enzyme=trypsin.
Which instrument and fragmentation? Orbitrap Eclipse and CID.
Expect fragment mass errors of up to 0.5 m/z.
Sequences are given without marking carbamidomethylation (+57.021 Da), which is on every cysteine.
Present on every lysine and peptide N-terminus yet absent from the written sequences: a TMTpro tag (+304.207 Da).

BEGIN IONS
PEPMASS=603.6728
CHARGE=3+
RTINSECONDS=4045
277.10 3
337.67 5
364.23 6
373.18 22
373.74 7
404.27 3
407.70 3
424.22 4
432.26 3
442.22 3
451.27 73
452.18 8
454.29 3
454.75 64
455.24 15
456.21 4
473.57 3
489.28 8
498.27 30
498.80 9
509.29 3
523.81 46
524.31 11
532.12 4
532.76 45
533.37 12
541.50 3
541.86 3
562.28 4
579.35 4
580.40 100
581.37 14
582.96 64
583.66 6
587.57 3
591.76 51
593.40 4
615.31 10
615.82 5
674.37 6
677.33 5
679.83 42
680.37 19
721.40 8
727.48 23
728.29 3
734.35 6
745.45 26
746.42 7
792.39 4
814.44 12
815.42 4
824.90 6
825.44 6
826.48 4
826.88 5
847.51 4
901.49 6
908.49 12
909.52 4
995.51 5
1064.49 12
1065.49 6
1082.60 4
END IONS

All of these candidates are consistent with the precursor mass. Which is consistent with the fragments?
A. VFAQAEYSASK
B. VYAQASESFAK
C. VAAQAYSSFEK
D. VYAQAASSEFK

C

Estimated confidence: 99%
Fragment assignments: 373.18 [b5++], 404.27 [b1], 407.70 [y4++], 451.27 [y1], 452.18 [y1 isotope], 454.75 [b6++], 498.27 [b7++], 523.81 [y6-H2O++], 532.76 [y6++], 541.86 [b8++], 580.40 [y2], 581.37 [y2 isotope], 615.31 [b9++], 674.37 [b4], 679.83 [b10++], 727.48 [y3], 728.29 [y3 isotope], 745.45 [b5], 746.42 [b5 isotope], 814.44 [y4], 815.42 [y4 isotope], 901.49 [y5], 908.49 [b6], 909.52 [b6 isotope], 995.51 [b7], 1064.49 [y6], 1082.60 [b8]